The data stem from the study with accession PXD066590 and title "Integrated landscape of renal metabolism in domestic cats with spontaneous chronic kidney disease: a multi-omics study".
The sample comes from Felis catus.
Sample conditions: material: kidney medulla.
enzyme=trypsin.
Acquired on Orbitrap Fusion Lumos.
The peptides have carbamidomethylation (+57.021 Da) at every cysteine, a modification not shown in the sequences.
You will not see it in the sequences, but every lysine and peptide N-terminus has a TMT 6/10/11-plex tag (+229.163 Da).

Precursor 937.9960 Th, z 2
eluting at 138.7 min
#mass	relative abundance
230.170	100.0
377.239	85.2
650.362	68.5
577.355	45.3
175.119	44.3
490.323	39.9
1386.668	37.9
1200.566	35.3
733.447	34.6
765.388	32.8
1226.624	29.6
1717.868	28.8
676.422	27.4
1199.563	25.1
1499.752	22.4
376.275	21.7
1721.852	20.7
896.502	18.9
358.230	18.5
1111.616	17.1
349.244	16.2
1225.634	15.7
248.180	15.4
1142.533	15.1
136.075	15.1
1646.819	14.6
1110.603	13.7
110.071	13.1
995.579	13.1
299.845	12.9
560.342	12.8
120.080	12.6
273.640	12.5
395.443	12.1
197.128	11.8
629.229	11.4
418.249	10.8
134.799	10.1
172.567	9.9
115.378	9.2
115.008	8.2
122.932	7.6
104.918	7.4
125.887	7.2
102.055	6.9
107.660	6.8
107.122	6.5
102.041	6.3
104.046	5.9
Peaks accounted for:
175.119,y1 +R
650.362,y5
765.388,y6 +D
1199.563,y10
377.239,b1 +F
490.323,b2 +I
577.355,b3 +S
676.422,b4 +V
733.447,b5 +G
896.502,b6 +Y
995.579,b7 +V
1110.603,b8 +D
1225.634,b9 +D
349.244,a1
120.080,imm F
136.075,imm Y
230.170,tag ion
1111.616,b8+i
1200.566,y10+i
Best hit: FISVGYVDDTQFVR (near certain, 99%)
Calculated mass: 1873.9777 Da | Observed mass: 1873.977 Da | Residues the ladder does not order: T10-V13